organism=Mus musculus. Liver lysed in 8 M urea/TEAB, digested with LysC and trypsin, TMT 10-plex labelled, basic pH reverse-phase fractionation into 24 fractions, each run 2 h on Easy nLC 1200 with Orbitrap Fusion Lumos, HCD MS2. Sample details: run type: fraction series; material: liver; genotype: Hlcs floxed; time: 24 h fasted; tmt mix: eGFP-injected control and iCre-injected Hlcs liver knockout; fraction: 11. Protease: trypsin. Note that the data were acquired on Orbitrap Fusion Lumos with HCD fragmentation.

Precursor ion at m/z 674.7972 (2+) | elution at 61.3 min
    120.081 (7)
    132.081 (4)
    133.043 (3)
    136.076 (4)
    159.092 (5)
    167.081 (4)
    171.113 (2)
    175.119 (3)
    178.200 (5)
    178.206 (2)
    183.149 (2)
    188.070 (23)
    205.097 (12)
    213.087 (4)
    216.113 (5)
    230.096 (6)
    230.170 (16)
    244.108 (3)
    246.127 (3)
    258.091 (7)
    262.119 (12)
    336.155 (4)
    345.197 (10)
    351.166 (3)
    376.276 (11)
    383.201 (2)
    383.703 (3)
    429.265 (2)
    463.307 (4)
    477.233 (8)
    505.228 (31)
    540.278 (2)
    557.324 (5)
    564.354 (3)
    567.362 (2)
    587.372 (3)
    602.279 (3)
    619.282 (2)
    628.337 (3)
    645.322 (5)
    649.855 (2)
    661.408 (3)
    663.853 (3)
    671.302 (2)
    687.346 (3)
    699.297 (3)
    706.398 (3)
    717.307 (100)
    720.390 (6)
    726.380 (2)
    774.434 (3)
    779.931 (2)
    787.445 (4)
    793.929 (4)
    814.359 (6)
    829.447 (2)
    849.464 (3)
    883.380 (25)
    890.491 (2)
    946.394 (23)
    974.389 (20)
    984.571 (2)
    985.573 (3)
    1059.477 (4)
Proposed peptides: {"[TMT6plex]-DC[Carbamidomethyl]PDPC[Carbamidomethyl]IGW": 0.99}
PTMs: a TMT 6/10/11-plex tag on the N-terminus, carbamidomethylation on C2 and carbamidomethylation on C6
Intensity explained: 59%
Bond coverage: 8 of 8
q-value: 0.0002
Taxon: Mus musculus
Order not fixed by the main ion series: none
Peak identities: 133.043 -> C(cam) immonium | 159.092 -> W immonium | 171.113 -> internal IG | 205.097 -> y_1 | 213.087 -> internal PD | 230.096 -> internal C[Carbamidomethyl]P-CO | 230.170 -> whole tag | 244.108 -> y_2-H2O | 258.091 -> internal C[Carbamidomethyl]P | 262.119 -> y_2 | 345.197 -> b_1 | 477.233 -> a_2 | 505.228 -> b_2 | 602.279 -> b_3 | 699.297 -> b_4-H2O | 717.307 -> b_4 | 814.359 -> b_5 | 946.394 -> a_6 | 974.389 -> b_6